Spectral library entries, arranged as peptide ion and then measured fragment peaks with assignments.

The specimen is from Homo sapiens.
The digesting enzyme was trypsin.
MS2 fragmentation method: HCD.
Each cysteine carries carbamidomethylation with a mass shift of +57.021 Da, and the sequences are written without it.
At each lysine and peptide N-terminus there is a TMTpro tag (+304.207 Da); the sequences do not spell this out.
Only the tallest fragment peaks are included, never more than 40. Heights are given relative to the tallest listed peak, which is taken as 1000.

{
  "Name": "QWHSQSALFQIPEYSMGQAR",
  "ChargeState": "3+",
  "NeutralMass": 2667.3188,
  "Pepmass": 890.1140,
  "mass": [110.071, 120.081, 175.119, 199.108, 227.102, 364.713, 378.710, 413.221, 422.227, 431.237, 433.274, 477.249, 486.256, 515.774, 520.766, 529.771, 551.292, 556.284, 565.289, 607.834, 608.336, 619.354, 621.832, 649.307, 695.366, 695.868, 756.413, 759.395, 759.896, 812.369, 843.443, 941.411, 1021.441, 1038.464, 1151.548, 1152.551, 1279.608, 1280.612, 1426.674, 1427.680],
  "intensity": [111, 70, 99, 63, 115, 158, 123, 78, 145, 70, 122, 130, 223, 70, 308, 331, 74, 626, 506, 80, 106, 135, 360, 79, 68, 93, 168, 60, 69, 206, 63, 88, 65, 1000, 130, 133, 96, 108, 95, 125],
  "annotation": ["imm(H)", "imm(F)", "y1", "int. PE-28", "int. PE", "", "b3(2+)", "b4-18(2+)", "b4(2+)", "y4", "b1", "b5-18(2+)", "b5(2+)", "", "b6-18(2+)", "b6(2+)", "", "b7-18(2+)", "b7(2+)", "", "", "b2", "b8(2+)", "y6", "b9(2+)", "b9(2+) isotope", "b3", "b10(2+)", "b10(2+) isotope", "y7", "b4", "y8", "y9-17", "y9", "y10", "y10 isotope", "y11", "y11 isotope", "y12", "y12 isotope"]
}
Confidence: 0.99

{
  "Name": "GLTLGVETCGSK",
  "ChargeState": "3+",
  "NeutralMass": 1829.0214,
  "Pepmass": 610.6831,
  "mass": [110.071, 119.081, 120.081, 136.075, 159.091, 175.119, 213.087, 216.097, 230.171, 305.215, 323.226, 332.688, 388.289, 388.718, 418.299, 437.226, 445.740, 446.231, 451.320, 475.321, 489.335, 538.352, 549.338, 558.355, 576.368, 595.373, 664.362, 689.452, 721.386, 746.472, 755.405, 785.405, 804.424, 822.434, 845.541, 856.451, 891.453, 909.465, 1008.441, 1037.527],
  "intensity": [442, 120, 146, 159, 279, 255, 99, 149, 130, 188, 98, 98, 119, 182, 385, 167, 104, 143, 578, 215, 108, 233, 234, 147, 424, 606, 360, 214, 441, 1000, 162, 175, 169, 297, 185, 148, 221, 145, 185, 103],
  "annotation": ["", "", "", "", "", "", "", "", "", "tag ion", "", "", "", "", "", "", "", "", "y1", "b2", "", "y2", "", "b3-18", "b3", "y3", "", "b4", "", "b5", "y4", "", "", "", "b6", "y5", "", "", "", ""]
}
Confidence: 0.98

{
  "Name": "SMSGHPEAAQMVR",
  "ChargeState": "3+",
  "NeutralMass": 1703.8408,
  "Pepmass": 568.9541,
  "mass": [110.071, 167.092, 175.119, 199.107, 227.102, 257.160, 271.139, 298.140, 305.215, 388.706, 392.247, 402.704, 451.231, 451.732, 473.283, 497.234, 516.254, 523.287, 533.286, 587.290, 604.320, 610.319, 639.343, 649.332, 651.324, 665.325, 667.340, 675.359, 776.402, 787.389, 804.400, 884.431, 901.453, 902.456, 976.462, 977.459, 981.477, 982.481, 1038.506, 1183.571],
  "intensity": [1000, 58, 175, 101, 107, 27, 29, 74, 30, 84, 67, 33, 40, 43, 42, 27, 32, 46, 37, 35, 71, 123, 45, 51, 31, 33, 403, 255, 87, 36, 228, 33, 401, 508, 45, 56, 26, 34, 28, 34],
  "annotation": ["imm(H)", "", "y1", "int. PE-28", "int. PE", "y2-17", "int. AAQ", "int. PEA", "tag ion", "", "b1", "b5(2+)", "b6(2+)", "b6(2+) isotope", "", "int. PEAAQ", "y4-17", "b2", "y4", "y5-17", "y5", "b3", "a4", "b4-18", "", "", "b4", "y6", "a5", "", "b5", "y8-17", "b6", "", "", "", "", "", "y9", ""]
}
Confidence: 0.99